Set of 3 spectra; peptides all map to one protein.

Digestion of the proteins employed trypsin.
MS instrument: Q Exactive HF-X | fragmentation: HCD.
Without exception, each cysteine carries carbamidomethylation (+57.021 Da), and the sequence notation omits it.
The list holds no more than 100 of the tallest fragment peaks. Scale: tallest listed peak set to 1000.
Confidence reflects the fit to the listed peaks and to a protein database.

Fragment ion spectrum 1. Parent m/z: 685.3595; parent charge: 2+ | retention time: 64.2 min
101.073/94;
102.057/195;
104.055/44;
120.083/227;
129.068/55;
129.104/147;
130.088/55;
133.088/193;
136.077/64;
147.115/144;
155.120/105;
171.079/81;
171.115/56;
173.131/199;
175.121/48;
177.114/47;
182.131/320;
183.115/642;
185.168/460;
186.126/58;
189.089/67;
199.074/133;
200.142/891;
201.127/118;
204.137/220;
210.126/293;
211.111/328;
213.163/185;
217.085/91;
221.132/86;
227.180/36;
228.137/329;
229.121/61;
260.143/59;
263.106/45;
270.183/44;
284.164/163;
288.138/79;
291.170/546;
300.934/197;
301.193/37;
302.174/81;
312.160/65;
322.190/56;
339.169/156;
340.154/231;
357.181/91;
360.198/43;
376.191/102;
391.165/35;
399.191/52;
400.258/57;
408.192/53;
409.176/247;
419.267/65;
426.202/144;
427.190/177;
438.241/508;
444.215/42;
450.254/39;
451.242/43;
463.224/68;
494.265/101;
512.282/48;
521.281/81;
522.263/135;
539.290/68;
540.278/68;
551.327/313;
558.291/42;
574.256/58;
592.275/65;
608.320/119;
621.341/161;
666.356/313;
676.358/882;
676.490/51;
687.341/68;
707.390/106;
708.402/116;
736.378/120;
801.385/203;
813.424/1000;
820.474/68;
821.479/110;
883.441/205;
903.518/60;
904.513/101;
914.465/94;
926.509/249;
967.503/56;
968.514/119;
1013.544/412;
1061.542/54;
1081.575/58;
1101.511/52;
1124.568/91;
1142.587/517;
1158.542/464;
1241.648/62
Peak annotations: 147.115 (y1) | 204.137 (y2) | 291.170 (y3) | 438.241 (y4) | 551.327 (y5) | 666.356 (y6) | 813.424 (y7) | 926.509 (y8) | 1013.544 (y9) | 1142.587 (y10) | 1241.648 (y11) | 228.137 (b2) | 357.181 (b3) | 444.215 (b4) | 129.104 (y1-H2O) | 130.088 (y1-NH3) | 186.126 (y2-H2O) | 1124.568 (y10-H2O) | 210.126 (b2-H2O) | 211.111 (b2-NH3) | 339.169 (b3-H2O) | 340.154 (b3-NH3) | 426.202 (b4-H2O) | 427.190 (b4-NH3) | 539.290 (b5-H2O) | 540.278 (b5-NH3) | 687.341 (b6-NH3) | 801.385 (b7-H2O) | 1061.542 (b9-H2O) | 101.073 (a1) | 200.142 (a2) | 676.358 (p-H2O^2+) | 173.131 (SI-CO internal) | 183.115 (SI-H2O internal) | 189.089 (ES-CO internal) | 199.074 (ES-H2O internal) | 201.127 (SI internal) | 217.085 (ES internal) | 229.121 (VE internal) | 263.106 (FD internal) | 376.191 (IFD internal) | 463.224 (SIFD internal) | 102.057 (imm E) | 120.083 (imm F)
First choice: QVESIFDIFSGK
Conf.: 90%
Probable second peptide in the scan: VLGSMFDGIEFR [z=2] - 175.121 (y1) | 213.163 (b2) | 270.183 (b3) | 322.190 (y2) | 621.341 (y5) | 883.441 (y7) | 1101.511 (y9) | 1158.542 (y10)

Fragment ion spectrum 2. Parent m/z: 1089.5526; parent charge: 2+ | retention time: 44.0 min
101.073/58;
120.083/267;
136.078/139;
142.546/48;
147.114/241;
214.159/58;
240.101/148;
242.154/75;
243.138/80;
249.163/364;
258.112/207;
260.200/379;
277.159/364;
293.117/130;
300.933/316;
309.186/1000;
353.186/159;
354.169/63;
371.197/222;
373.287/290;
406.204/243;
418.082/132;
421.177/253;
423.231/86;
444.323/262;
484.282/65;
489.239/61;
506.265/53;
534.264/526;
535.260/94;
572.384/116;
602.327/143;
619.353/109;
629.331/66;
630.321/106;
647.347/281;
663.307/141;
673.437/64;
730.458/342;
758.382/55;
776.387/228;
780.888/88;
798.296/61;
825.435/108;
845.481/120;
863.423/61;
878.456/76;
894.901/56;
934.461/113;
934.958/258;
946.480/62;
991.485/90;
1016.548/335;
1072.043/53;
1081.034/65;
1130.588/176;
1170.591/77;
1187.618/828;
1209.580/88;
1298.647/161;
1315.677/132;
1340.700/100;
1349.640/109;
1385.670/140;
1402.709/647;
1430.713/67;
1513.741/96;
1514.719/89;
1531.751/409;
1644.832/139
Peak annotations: 147.114 (y1) | 260.200 (y2) | 373.287 (y3) | 444.323 (y4) | 572.384 (y5) | 673.437 (y6) | 730.458 (y7) | 845.481 (y8) | 1016.548 (y10) | 1130.588 (y11) | 1187.618 (y12) | 1315.677 (y13) | 1402.709 (y14) | 1531.751 (y15) | 1644.832 (y16) | 277.159 (b2) | 406.204 (b3) | 534.264 (b4) | 647.347 (b5) | 776.387 (b6) | 863.423 (b7) | 991.485 (b8) | 1170.591 (y12-NH3) | 1298.647 (y13-NH3) | 1385.670 (y14-NH3) | 1513.741 (y15-H2O) | 1514.719 (y15-NH3) | 629.331 (b5-H2O) | 630.321 (b5-NH3) | 758.382 (b6-H2O) | 249.163 (a2) | 506.265 (a4) | 619.353 (a5) | 1081.034 (p-NH3^2+) | 214.159 (QL-CO internal) | 240.101 (EQ-H2O internal) | 242.154 (QL internal) | 243.138 (LE internal) | 258.112 (EQ internal) | 293.117 (YE internal) | 353.186 (EQL-H2O internal) | 371.197 (EQL internal) | 421.177 (YEQ internal) | 101.073 (imm Q) | 136.078 (imm Y)
First choice: LYEQLESQGNGNDGTQALIK
Conf.: 99%

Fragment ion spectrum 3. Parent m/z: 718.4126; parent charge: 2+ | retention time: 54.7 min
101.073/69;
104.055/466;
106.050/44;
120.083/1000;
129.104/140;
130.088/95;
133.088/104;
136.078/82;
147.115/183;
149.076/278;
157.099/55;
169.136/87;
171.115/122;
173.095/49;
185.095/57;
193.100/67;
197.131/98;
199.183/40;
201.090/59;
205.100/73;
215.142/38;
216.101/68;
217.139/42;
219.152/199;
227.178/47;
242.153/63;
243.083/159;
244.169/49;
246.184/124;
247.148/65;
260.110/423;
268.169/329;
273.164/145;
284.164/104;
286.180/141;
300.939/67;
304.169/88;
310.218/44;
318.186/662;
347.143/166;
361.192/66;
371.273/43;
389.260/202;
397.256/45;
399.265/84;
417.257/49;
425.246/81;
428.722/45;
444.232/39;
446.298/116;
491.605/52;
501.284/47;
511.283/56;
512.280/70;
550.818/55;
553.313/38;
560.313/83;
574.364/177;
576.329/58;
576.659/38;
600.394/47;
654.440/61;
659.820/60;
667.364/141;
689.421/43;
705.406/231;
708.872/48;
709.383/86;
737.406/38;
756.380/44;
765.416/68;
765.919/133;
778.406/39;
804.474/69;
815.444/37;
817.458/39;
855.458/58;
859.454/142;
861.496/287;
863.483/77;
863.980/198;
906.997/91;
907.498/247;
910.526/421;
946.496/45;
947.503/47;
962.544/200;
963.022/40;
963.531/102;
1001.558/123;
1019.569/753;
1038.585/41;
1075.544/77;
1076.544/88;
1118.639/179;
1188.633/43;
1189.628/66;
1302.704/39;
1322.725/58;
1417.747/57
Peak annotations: 147.115 (y1) | 246.184 (y2) | 574.364 (y6) | 705.406 (y7) | 804.474 (y8) | 861.496 (y9) | 962.544 (y10) | 1019.569 (y11) | 1118.639 (y12) | 1322.725 (y14) | 171.115 (b2) | 318.186 (b3) | 417.257 (b4) | 129.104 (y1-H2O) | 130.088 (y1-NH3) | 1001.558 (y11-H2O) | 501.284 (y11-H2O^2+) | 550.818 (y12-H2O^2+) | 389.260 (a4) | 157.099 (VG internal) | 205.100 (GF internal) | 216.101 (GTG internal) | 219.152 (FV-CO internal) | 247.148 (FV internal) | 260.110 (MGA internal) | 304.169 (GFV internal) | 347.143 (MGAS internal) | 361.192 (GFVG internal) | 104.055 (imm M) | 120.083 (imm F)
First choice: IGFVGTGVMGASIVK
Conf.: 99%

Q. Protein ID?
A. Oxidoreductase (CKN69_08000, A0A7Z8G4S7, Carnobacterium divergens).

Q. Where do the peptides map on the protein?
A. IGFVGTGVMGASIVK (4-18), QVESIFDIFSGK (146-157), LYEQLESQGNGNDGTQALIK (264-283).

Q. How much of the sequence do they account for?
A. 47 of 295 residues, which is 16%.